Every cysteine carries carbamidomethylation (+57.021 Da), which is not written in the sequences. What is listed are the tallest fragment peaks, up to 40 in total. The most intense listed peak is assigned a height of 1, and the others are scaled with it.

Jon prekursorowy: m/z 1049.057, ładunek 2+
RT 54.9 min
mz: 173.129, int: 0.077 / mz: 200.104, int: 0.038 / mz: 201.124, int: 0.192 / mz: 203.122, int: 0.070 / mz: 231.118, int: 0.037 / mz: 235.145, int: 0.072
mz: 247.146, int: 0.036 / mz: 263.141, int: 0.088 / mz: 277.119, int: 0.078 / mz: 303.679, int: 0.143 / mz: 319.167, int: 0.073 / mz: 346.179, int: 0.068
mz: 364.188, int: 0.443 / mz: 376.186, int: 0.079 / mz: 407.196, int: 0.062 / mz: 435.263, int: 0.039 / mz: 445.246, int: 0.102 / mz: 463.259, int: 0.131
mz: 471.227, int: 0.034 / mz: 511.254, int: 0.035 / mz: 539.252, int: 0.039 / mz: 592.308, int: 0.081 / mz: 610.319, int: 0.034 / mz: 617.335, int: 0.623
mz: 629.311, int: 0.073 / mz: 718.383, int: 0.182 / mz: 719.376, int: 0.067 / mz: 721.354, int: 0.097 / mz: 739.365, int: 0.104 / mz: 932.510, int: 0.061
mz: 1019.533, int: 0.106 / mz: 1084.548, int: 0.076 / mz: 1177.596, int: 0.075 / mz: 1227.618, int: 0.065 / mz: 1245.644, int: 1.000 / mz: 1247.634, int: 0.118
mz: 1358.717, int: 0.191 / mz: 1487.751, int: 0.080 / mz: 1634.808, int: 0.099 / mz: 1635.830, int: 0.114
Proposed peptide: SLYVFELPESTLTPLMEK - good
Modifications: none
Formula: C97H153N19O30S
Explained intensity: 84%
Bond coverage: 11 of 17
Precursor neutral mass: 2096.099 Da
Order not fixed by the main ion series: S1-L2, P8-E9, T11-L12, P14-L15, M16-K18
Annotation:
mz: 173.129, int: 0.077 a2 / mz: 200.104, int: 0.038 ? / mz: 201.124, int: 0.192 b2 / mz: 203.122, int: 0.070 ? / mz: 231.118, int: 0.037 ? / mz: 235.145, int: 0.072 internal-YV-CO
mz: 247.146, int: 0.036 internal-VF / mz: 263.141, int: 0.088 internal-YV / mz: 277.119, int: 0.078 internal-FE / mz: 303.679, int: 0.143 ? / mz: 319.167, int: 0.073 ? / mz: 346.179, int: 0.068 b3-H2O
mz: 364.188, int: 0.443 b3 / mz: 376.186, int: 0.079 internal-VFE / mz: 407.196, int: 0.062 y3 / mz: 435.263, int: 0.039 a4 / mz: 445.246, int: 0.102 b4-H2O / mz: 463.259, int: 0.131 b4
mz: 471.227, int: 0.034 internal-PLME / mz: 511.254, int: 0.035 ? / mz: 539.252, int: 0.039 internal-YVFE / mz: 592.308, int: 0.081 b5-H2O / mz: 610.319, int: 0.034 b5 / mz: 617.335, int: 0.623 y5
mz: 629.311, int: 0.073 internal-PESTLT / mz: 718.383, int: 0.182 y6 / mz: 719.376, int: 0.067 ? / mz: 721.354, int: 0.097 b6-H2O / mz: 739.365, int: 0.104 b6 / mz: 932.510, int: 0.061 y8
mz: 1019.533, int: 0.106 y9 / mz: 1084.548, int: 0.076 ? / mz: 1177.596, int: 0.075 ? / mz: 1227.618, int: 0.065 y11-H2O / mz: 1245.644, int: 1.000 y11 / mz: 1247.634, int: 0.118 ?
mz: 1358.717, int: 0.191 y12 / mz: 1487.751, int: 0.080 y13 / mz: 1634.808, int: 0.099 y14 / mz: 1635.830, int: 0.114 ?

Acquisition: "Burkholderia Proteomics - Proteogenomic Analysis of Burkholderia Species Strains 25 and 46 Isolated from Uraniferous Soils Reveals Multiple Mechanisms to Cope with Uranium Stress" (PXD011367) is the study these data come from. Material from Burkholderia sp. H5.7(2011) was analysed. Recorded for this sample: strain: SRS-46; genome: SAMN08567954; material: cells; treatment: untreated (no uranium); dose: 0 µM uranium; time: 1 day; medium: 4 M medium with 0.04% yeast extract. Protease for the digest: trypsin. Recorded on Q Exactive.